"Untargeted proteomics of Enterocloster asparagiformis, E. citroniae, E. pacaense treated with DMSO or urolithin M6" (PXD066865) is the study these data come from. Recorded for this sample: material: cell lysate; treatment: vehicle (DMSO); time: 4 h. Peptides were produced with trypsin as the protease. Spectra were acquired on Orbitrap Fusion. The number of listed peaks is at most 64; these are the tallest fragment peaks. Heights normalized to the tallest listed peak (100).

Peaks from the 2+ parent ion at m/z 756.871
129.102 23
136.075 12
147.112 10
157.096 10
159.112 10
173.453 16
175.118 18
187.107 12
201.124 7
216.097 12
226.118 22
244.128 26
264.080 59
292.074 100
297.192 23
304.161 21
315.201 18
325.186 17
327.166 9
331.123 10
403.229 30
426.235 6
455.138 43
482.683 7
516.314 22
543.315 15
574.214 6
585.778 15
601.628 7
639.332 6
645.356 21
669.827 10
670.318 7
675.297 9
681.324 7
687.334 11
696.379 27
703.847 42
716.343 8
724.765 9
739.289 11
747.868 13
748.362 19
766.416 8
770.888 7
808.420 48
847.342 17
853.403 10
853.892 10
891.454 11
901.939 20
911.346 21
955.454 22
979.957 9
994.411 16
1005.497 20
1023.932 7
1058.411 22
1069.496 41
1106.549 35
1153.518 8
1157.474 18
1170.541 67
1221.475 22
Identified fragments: 1170.541 y9 | 808.420 y6 | 1069.496 y8 | 1106.549 y9-CH4SO | 403.229 y3 | 244.128 b3 | 129.102 a2 | 226.118 b3-H2O | 516.314 y4 | 955.454 y7 | 304.161 y2 | 645.356 y5 | 1005.497 y8-CH4SO | 748.362 precursor-NH3^2 | 175.118 y1 | 325.186 b4-H2O | 585.778 y9^2 | 747.868 precursor-H2O^2 | 136.075 immonium Y | 891.454 y7-CH4SO | 669.827 y11-H2O^2 | 157.096 b2 | 1153.518 y9-NH3 | 670.318 y11-NH3^2 | 426.235 b5-H2O
Top hit: VGSVTNM[+15.9949]YEIVER
Probability correct: 99%
Lower-ranked matches: nothing close
Mods: oxidation on M7 | Calculated monoisotopic mass: 1511.7290 Da | Share of listed intensity explained: 45% | Species: Enterocloster hominis | Residues whose order the peaks leave open: V1-G2